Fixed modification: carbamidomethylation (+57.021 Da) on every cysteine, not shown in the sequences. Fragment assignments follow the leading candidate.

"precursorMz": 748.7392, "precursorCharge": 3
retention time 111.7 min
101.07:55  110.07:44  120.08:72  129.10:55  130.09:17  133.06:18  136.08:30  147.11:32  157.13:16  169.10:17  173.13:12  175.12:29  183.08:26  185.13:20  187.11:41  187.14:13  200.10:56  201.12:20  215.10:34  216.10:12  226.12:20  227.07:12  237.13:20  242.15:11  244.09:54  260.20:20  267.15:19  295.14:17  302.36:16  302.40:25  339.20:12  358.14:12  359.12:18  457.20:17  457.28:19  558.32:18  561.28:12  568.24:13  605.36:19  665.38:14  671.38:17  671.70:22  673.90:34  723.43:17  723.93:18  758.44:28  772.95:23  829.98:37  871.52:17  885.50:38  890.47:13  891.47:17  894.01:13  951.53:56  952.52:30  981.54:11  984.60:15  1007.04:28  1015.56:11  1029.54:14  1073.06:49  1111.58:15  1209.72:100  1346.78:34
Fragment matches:
101.07 → imm(Q)
110.07 → imm(H)
129.10 → y1-H2O
130.09 → y1-NH3
147.11 → y1
173.13 → internal LS-CO
187.11 → a2
201.12 → internal LS
215.10 → b2
216.10 → internal DQ-CO
226.12 → internal PQ
237.13 → internal VH
242.15 → internal QL
244.09 → internal DQ
260.20 → y2
339.20 → internal PQL
358.14 → internal DQN
359.12 → internal DQD
457.20 → internal DQNV
457.28 → y4
558.32 → y5
568.24 → b5-H2O
605.36 → y11^2+
665.38 → y12-NH3^2+
673.90 → y12^2+
723.43 → y13^2+
723.93 → y13^2+ 13C
758.44 → y7
772.95 → y14^2+
829.98 → y15^2+
871.52 → y8
885.50 → y16-NH3^2+
894.01 → y16^2+
951.53 → y17^2+
984.60 → y9
1007.04 → y18-NH3^2+
1015.56 → y18^2+
1073.06 → y19^2+
1209.72 → y11
1346.78 → y12
ID: VDQDQNVVHPQLLSLTS[Dehydrated]QLK [0.80]; else VDQDQNVVHPQLLSLT[Dehydrated]SQLK [0.05]

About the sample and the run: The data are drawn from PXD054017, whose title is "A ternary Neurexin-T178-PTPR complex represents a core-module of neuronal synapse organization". Species in the dataset: Mus musculus and Rattus norvegicus. Digested with trypsin. These are HCD spectra.